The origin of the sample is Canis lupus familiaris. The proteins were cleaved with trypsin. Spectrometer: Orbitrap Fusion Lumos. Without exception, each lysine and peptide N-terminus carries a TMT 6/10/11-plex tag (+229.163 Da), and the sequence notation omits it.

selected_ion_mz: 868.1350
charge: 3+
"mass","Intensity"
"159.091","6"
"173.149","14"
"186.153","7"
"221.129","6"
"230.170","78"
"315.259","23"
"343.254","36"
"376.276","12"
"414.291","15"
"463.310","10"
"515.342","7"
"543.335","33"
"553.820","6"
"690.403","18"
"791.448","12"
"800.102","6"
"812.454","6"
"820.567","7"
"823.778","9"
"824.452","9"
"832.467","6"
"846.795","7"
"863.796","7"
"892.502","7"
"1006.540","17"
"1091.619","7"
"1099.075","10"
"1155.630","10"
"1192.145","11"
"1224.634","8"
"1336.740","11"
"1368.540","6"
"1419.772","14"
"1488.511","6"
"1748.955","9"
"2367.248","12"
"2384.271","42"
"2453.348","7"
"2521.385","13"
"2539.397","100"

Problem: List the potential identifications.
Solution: IAEFTTNLM[Oxidation]EEEEKSK
Probability correct: 0.99

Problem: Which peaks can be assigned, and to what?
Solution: cleaved tag at 230.170, a(1) at 315.259, b(1) at 343.254, y(1) at 376.276, b(2) at 414.291, y(2) at 463.310, a(3) at 515.342, b(3) at 543.335, b(4) at 690.403, b(5) at 791.448, y(3) at 820.567, b(6) at 892.502, b(7) at 1006.540, y(7) at 1336.740, y(8)-CH4SO at 1419.772

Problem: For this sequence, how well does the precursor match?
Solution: Calculated m/z 868.1345 implies an error of +0.6 ppm.